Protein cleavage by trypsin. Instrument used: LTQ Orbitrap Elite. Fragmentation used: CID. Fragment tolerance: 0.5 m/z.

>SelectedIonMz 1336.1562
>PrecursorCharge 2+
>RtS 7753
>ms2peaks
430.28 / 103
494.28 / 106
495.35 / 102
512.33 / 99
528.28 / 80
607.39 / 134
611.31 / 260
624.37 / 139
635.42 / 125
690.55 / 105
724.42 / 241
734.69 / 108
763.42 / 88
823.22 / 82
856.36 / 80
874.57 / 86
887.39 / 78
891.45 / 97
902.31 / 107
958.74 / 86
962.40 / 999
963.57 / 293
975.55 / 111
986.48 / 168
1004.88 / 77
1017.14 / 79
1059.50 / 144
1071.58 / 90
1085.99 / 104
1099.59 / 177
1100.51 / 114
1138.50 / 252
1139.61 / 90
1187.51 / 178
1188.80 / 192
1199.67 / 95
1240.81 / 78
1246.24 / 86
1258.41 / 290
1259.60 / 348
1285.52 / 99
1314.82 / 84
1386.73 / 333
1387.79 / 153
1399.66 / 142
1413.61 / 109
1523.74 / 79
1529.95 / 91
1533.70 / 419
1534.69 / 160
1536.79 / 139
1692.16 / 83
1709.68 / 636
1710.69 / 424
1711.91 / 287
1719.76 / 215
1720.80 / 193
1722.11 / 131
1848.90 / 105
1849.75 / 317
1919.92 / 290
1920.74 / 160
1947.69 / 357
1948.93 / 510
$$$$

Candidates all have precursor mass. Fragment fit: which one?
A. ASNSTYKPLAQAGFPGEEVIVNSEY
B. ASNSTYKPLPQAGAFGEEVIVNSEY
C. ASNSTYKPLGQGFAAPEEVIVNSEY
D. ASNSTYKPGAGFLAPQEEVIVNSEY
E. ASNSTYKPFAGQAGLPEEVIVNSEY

ASNSTYKPLPQAGAFGEEVIVNSEY, listed as B. Ion matches (b and y): 14 for A, 20 for B, 12 for C, 10 for D and 11 for E.

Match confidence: secure
Ion assignments: 962.40 b(9), 1709.68 y(16), 1710.69 y(16) isotope, 1533.70 b(15), 1947.69 b(19), 1386.73 b(14), 963.57 b(9) isotope, 1919.92 y(18), 611.31 y(5), 1138.50 y(10), 724.42 y(6) or a(7), 1719.76 b(17), 1720.80 b(17) isotope, 1187.51 b(11), 1534.69 b(15) isotope, 1920.74 y(18) isotope, 1387.79 b(14) isotope, 1059.50 b(10), 1413.61 y(13), 1848.90 b(18), 1285.52 y(11), 512.33 y(4), 1139.61 y(10) isotope, 823.22 y(7)